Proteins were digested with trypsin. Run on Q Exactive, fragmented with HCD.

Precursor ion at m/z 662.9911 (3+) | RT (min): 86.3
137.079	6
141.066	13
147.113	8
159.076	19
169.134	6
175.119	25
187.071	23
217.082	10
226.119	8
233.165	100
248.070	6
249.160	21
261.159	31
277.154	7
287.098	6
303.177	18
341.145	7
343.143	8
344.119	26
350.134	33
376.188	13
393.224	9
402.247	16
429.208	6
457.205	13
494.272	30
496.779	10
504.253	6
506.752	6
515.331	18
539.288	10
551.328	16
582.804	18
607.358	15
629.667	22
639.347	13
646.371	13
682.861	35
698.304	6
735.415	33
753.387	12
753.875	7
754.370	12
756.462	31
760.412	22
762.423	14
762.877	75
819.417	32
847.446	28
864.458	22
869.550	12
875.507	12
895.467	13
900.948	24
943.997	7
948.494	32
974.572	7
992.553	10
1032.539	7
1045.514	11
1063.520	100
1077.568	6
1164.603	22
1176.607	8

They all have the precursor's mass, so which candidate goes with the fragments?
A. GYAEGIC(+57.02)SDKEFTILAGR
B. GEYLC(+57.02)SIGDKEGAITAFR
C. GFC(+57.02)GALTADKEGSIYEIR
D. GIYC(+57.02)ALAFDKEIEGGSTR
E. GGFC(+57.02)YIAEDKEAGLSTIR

Answer: B (GEYLC(+57.02)SIGDKEGAITAFR). b and y ion matches: 2 for A, 17 for B, 1 for C, 1 for D and 3 for E.

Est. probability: 99%
Annotation:
y1 175.12
y3 393.22
y4 494.27
y5 607.36
y7 735.42
y8 864.46
y9 992.55
y9++ 496.78
y11 1164.60
y11++ 582.80
y12++ 639.35
y13++ 682.86
y14++ 762.88
y15++ 819.42
y16++ 900.95
b2 187.07
b3 350.13
y14-H2O++ 753.88
y14-NH3++ 754.37
a2 159.08
internal-C(+57.02)S 248.07
internal-YL-CO 249.16
internal-YL 277.15